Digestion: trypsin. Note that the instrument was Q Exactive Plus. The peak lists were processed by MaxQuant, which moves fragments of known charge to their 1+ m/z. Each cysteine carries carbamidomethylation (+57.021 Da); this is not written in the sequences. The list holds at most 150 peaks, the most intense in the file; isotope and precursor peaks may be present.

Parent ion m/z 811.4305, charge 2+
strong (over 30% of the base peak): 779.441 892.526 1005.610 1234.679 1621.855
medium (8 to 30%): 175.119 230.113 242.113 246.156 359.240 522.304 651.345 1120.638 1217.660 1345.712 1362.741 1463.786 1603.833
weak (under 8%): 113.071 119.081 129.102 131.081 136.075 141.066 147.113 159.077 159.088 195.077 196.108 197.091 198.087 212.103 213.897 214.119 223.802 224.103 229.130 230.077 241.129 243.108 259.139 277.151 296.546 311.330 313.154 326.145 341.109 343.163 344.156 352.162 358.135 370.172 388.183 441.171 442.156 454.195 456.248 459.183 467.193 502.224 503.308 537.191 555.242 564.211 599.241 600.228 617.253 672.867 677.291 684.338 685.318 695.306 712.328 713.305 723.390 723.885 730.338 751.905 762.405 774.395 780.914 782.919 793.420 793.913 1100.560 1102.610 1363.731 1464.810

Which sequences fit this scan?
GTTQNDILKEYIAR
Estimated probability: 99%

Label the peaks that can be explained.
a2+ 131.081
immonium Y 136.075
b2-H2O+ 141.066
b2+ 159.077
y1+ 175.119
internal TQ-H2O 212.103
y2-NH3+ 229.130
internal ND 230.077
internal TQ 230.113
b3-H2O+ 242.113
internal QN 243.108
y2+ 246.156
internal TQN-H2O 326.145
internal NDI 343.163
internal TQN 344.156
internal QND 358.135
y3+ 359.240
b4-H2O+ 370.172
b4+ 388.183
internal NDIL 456.248
internal TQND 459.183
b5+ 502.224
y8++ 503.308
y4+ 522.304
b6-H2O+ 599.241
b6-NH3+ 600.228
b6+ 617.253
y5+ 651.345
y11-H2O++ 672.867
b7-H2O+ 712.328
b7-NH3+ 713.305
y12-H2O++ 723.390
y12-H2O++ isotope 723.885
b7+ 730.338
y6+ 779.441
y13++ 782.919
y7+ 892.526
y8+ 1005.610
b10+ 1100.560
y9+ 1120.638
y10-NH3+ 1217.660
y10+ 1234.679
y11-NH3+ 1345.712
y11+ 1362.741
y12+ 1463.786
prec+ 1621.855

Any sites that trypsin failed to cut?
Missed cleavages: 1; C-terminal to K9.